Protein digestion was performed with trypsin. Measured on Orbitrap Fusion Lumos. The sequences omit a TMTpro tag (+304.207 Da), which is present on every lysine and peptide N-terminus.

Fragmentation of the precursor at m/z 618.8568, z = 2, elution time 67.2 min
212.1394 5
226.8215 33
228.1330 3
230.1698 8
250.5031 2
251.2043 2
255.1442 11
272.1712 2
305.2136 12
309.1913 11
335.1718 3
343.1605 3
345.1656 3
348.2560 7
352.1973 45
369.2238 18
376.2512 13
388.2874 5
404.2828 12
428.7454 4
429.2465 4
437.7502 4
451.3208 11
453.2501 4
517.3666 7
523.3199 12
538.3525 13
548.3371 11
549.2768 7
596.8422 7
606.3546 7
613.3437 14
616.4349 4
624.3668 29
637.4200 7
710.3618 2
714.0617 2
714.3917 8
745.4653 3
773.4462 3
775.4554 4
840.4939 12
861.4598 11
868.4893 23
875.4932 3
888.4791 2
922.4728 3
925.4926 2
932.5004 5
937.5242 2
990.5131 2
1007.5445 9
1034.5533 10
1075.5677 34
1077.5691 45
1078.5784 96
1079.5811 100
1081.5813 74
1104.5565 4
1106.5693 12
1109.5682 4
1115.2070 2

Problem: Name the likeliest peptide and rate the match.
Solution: AFTPFPPR (confidence 99%)

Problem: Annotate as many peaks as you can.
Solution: y2-17 at 255.1442, y2 at 272.1712, cleaved tag at 305.2136, a1 at 348.2560, y3-17 at 352.1973, y3 at 369.2238, b1 at 376.2512, b2 at 523.3199, b3-18 at 606.3546, y5 at 613.3437, b3 at 624.3668, y6 at 714.3917, a5 at 840.4939, y7 at 861.4598, b5 at 868.4893